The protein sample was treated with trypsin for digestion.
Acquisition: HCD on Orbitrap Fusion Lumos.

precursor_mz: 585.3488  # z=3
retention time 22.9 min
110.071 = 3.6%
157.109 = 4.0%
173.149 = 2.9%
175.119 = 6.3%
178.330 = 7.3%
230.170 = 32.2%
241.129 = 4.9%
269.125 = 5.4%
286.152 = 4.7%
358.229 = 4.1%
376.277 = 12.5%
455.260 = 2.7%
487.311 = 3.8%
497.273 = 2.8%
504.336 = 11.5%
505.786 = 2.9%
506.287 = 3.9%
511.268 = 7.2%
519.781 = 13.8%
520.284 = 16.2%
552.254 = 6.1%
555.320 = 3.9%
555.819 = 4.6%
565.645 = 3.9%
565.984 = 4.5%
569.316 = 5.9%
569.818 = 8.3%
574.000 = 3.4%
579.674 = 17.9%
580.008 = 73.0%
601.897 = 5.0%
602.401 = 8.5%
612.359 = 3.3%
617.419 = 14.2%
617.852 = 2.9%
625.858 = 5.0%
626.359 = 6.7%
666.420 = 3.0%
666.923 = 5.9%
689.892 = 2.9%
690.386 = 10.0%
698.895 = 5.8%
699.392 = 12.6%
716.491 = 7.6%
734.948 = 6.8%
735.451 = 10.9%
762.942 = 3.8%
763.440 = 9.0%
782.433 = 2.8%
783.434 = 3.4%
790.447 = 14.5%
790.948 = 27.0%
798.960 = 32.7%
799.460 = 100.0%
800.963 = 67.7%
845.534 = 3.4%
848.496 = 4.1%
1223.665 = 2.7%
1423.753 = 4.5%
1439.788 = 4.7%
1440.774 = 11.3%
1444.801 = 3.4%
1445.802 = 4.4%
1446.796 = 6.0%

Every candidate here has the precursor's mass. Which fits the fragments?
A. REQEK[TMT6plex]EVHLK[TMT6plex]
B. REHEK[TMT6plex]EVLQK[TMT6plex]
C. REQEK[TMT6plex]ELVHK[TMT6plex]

Answer B: REHEK[TMT6plex]EVLQK[TMT6plex]. b and y ions matched to peaks: 5 for A, 15 for B and 5 for C.

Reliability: very strong, 99%
Ion assignments: 376.28 (y(1)), 504.34 (y(2)), 617.42 (y(3)), 716.49 (y(4)), 845.53 (y(5)), 601.90 (y(6)++), 666.42 (y(7)++), 734.95 (y(8)++), 286.15 (b(2)), 552.25 (b(4)), 455.26 (b(5)++), 519.78 (b(6)++), 569.32 (b(7)++), 625.86 (b(8)++), 689.89 (b(9)++), 487.31 (y(2)-NH3), 269.13 (b(2)-NH3), 511.27 (b(6)-NH3++), 579.67 (parent-NH3+++), 110.07 (imm(H)), 230.17 (intact tag), 520.28 (b(6)++ iso1), 569.82 (b(7)++ iso1), 626.36 (b(8)++ iso1), 735.45 (y(8)++ iso1)